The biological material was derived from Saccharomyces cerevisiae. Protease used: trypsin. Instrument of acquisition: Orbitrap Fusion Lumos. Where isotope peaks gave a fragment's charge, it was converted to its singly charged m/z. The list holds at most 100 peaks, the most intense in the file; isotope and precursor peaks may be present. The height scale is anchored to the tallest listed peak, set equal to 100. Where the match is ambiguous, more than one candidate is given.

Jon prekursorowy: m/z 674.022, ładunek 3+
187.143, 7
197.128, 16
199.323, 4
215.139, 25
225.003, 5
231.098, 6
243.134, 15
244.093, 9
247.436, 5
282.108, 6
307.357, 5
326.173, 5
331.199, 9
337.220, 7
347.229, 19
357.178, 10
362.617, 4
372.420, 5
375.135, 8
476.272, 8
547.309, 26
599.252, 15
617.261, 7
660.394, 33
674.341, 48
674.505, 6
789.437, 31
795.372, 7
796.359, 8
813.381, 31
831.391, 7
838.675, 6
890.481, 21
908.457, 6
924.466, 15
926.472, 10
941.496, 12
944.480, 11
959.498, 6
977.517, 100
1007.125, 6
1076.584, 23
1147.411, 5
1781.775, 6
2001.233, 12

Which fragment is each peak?
215.139: a2
231.098: TE internal
243.134: b2
244.093: NE internal
347.229: y3
357.178: NEL internal
375.135: MNE internal
476.272: y4
547.309: y5
599.252: b5-18
617.261: b5
660.394: y6
789.437: y7
813.381: b7-18
831.391: b7
890.481: y8
926.472: b8-18
944.480: b8
959.498: y9-18
977.517: y9
1076.584: y10

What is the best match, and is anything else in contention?
ELMNELTLVSTELAESIK
Confidence: 0.99

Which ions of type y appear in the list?
y3, y4, y5, y6, y7, y8, y9 and y10.

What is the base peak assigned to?
m/z 977.517 is identified as y9, representing the last 9 residues (STELAESIK), charge 1+.